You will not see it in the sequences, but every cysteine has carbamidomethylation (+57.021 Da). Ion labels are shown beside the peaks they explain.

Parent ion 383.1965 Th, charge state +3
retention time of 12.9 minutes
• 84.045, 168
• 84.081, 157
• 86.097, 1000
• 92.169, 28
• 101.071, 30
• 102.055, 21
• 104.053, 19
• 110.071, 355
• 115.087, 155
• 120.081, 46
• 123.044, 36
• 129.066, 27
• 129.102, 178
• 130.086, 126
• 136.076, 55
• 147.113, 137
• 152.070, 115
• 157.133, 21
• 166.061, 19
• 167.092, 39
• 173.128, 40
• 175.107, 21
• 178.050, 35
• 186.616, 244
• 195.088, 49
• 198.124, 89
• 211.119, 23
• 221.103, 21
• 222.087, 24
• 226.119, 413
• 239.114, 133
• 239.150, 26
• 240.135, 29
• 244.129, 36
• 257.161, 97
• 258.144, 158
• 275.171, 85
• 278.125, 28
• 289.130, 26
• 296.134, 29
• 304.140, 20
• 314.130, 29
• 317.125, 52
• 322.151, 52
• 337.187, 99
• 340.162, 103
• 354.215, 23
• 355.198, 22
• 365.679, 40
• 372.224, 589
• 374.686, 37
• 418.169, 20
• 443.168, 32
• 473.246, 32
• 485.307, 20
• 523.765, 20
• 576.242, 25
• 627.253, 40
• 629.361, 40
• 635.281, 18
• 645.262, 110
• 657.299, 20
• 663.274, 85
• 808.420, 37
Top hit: none found
Neutral mass: 1146.568 Da

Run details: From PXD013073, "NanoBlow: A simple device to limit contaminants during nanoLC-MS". The sample was sourced from Mus musculus. Recorded for this sample: material: brain tryptic digest; dose: 500 ng peptide injected. Proteolytic enzyme: trypsin. Peptides were fragmented with HCD and the spectra were recorded on Q Exactive.